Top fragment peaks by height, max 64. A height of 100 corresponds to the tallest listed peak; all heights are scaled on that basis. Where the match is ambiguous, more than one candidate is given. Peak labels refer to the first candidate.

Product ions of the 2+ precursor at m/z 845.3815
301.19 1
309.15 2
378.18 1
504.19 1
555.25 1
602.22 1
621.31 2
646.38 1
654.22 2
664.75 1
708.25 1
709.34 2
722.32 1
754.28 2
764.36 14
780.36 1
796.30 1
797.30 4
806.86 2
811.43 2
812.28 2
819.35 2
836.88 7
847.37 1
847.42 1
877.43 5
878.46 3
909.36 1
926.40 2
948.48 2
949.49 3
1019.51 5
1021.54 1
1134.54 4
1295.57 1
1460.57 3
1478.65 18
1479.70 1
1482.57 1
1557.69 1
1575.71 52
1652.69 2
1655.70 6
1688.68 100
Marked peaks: y3 +GPK 301.19; y8 764.36; y9 +L 877.43; y10 +A 948.48; y11 +A 1019.51; y12 +D 1134.54; y15 +PSC[Carbamidomethyl] 1478.65; y16 +P 1575.71; b3 +NPP 309.15; b9 926.40; y16-18 1557.69; b4-18 378.18; b6-17 654.22; b8-17 796.30; b9-17 909.36; precursor-17^2 836.88; internal PSC[Carbamidomethyl]DAA 602.22
ID: NPPSC[Carbamidomethyl]DAALGSTMSGPK
Chance of being right: 0.99
Next best: none
PTMs: carbamidomethylation on C5
Elemental formula: C68H112N20O26S2
Monoisotopic mass: 1688.7498 Da
Error: -0.8 ppm
Explained intensity: 44%
Bond coverage: 9 of 16
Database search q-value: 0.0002
Measured neutral mass: 1688.748 Da

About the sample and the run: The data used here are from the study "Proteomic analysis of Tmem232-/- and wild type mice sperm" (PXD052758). The sample originates from Mus musculus. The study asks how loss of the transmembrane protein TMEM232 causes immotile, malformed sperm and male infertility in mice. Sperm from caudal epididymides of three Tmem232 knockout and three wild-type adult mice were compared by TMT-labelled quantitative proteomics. The sample: material: sperm from caudal epididymis; time: 8 weeks old; multiplexed genotypes: Tmem232 knockout and wild type. Proteins were digested with trypsin. These spectra were measured on timsTOF Pro. The peak lists were processed by MaxQuant, which moves fragments of known charge to their 1+ m/z.